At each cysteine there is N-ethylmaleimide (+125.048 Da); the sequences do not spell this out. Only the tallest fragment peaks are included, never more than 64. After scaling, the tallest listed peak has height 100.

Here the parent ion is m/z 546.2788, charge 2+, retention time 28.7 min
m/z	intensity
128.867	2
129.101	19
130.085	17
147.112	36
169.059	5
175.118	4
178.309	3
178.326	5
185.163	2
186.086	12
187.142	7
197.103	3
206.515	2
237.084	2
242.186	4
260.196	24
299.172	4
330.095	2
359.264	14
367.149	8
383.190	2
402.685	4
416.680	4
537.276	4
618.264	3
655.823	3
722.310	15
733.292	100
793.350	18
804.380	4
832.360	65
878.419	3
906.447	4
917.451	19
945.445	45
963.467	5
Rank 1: GREGSMDVLK (high, 99%)
Modifications: none | Monoisotopic mass: 1090.5441 Da | Intensity explained: 78% | Observed mass: 1090.543 Da | Residues the ladder does not order: G1-R2, E3-M6
Fragment assignments: b7 733.292, b8 832.360, b9 945.445, y1 147.112, y2 260.196, a9 917.451, y1-H2O 129.101, y1-NH3 130.085, y3 359.264, b7++ 367.149, y2-H2O 242.186, parent-H2O++ 537.276, b8++ 416.680, b2-NH3 197.103, b6 618.264, y8 878.419

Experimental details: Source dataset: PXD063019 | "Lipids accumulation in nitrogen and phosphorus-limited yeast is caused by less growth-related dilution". Species listed for the study: Yarrowia lipolytica and Rhodotorula toruloides. Conditions of this sample: strain: IFO0880; material: cells; method: label-free data-dependent acquisition, Orbitrap Fusion Lumos. Protease for the digest: trypsin. Fragmentation used: HCD.